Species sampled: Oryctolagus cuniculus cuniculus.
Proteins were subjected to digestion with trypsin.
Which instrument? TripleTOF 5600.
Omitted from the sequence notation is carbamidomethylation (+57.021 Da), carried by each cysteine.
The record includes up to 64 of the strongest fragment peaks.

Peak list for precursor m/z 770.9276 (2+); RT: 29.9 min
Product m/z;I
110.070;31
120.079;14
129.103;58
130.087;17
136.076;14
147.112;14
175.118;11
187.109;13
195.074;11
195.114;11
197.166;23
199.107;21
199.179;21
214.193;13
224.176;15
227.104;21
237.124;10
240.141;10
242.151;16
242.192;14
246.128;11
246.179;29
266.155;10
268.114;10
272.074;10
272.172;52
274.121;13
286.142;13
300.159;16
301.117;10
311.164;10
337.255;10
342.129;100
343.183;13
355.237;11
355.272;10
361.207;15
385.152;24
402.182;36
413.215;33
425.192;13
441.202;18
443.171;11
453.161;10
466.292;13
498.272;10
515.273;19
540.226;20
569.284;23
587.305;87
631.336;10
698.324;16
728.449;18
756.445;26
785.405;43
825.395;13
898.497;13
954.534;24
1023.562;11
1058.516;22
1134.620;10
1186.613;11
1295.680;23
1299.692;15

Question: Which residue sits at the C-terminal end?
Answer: Residue: lysine (K).

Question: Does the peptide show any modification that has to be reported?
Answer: Modifications to report: none.

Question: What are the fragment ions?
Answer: {"y(1)-H2O": 129.103, "y(1)-NH3": 130.087, "y(1)": 147.112, "a(2)": 214.193, "b(2)-H2O": 224.176, "y(2)": 246.179, "b(3)-H2O": 337.255, "PED internal": 342.129, "LLQ internal": 355.237, "b(3)": 355.272, "y(3)": 361.207, "LQC internal": 402.182, "PEDV internal": 441.202, "y(5)-H2O": 569.284, "y(5)": 587.305, "a(6)": 728.449, "b(6)": 756.445, "y(7)": 785.405, "y(8)": 898.497, "b(8)": 954.534, "y(9)": 1058.516, "b(11)": 1295.680}

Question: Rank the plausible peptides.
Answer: KLLQCLPTPEDVK (99%)

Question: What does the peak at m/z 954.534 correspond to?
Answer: At m/z 954.534: b(8), corresponding to the first 8 residues (KLLQCLPT), charge 1+.

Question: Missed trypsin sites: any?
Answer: Missed sites: 1, after K1.

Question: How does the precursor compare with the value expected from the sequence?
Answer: The m/z calculates to 770.9238, so the error is +4.9 ppm.

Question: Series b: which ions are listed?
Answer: b3, b6, b8 and b11.